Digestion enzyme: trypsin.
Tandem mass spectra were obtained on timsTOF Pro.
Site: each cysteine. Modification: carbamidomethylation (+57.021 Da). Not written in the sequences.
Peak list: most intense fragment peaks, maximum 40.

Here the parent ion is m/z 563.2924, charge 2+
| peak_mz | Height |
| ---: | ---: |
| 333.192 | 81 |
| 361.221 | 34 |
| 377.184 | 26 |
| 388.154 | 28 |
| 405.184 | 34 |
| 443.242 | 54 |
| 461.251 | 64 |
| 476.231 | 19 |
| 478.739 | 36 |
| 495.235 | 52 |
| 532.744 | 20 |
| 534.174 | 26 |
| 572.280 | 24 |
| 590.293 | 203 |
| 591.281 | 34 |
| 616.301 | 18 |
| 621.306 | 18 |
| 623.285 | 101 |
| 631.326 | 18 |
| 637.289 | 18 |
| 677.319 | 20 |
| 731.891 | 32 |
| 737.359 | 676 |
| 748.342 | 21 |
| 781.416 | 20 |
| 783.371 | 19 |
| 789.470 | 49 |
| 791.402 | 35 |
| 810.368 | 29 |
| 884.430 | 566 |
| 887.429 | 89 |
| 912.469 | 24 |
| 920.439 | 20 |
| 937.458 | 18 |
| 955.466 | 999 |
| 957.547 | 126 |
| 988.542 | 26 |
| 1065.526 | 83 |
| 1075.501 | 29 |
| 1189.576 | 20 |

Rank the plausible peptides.
AVAFFEQWK
Match confidence: 99%

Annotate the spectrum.
333.192 y2
443.242 y3-H2O
461.251 y3
572.280 y4-H2O
590.293 y4
737.359 y5
884.430 y6
937.458 y7-H2O
955.466 y7

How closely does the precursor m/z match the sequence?
Since the calculated m/z is 563.2900, the error works out to +4.2 ppm.

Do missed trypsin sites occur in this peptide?
No site was missed.

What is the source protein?
WGR domain-containing protein, predicted DNA-binding domain in MolR (SAMN05444388_102266, A0A1M5IV17), residues 1008 to 1016.

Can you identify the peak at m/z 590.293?
The signal at m/z 590.293 corresponds to y4, namely the last 4 residues (EQWK), charge 1+.